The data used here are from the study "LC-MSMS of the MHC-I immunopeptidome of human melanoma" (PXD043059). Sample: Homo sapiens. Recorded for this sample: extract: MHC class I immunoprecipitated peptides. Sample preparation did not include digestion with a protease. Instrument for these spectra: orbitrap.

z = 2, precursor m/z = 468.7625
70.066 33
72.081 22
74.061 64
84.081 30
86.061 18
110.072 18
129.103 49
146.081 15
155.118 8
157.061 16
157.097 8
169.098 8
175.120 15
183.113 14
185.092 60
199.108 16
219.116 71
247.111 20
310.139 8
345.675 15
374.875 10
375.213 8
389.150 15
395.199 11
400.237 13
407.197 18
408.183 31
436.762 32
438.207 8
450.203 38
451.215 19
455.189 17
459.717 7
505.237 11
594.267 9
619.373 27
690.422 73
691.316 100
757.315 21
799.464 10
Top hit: M(+15.99)VATSGVKK
Certainty: 90%
Modifications: oxidation on M1
Chemical formula: C39H73N11O13S
Error: -0.6 ppm
Protein match: Origin recognition complex subunit 6 (ORC6, Q9Y5N6)
Protein's organism: Homo sapiens
Measured neutral mass: 935.510 Da
Order not shown by the fragments: M1-V2, T4-K9
Marked peaks:
  690.422 y(7)
  219.116 a(2)
  74.061 immonium T
  129.103 y(1)-H2O
  436.762 parent-CH4SO(2+)
  84.081 immonium K-NH3
  619.373 y(6)
  72.081 immonium V
  247.111 b(2)
  183.113 b(2)-CH4SO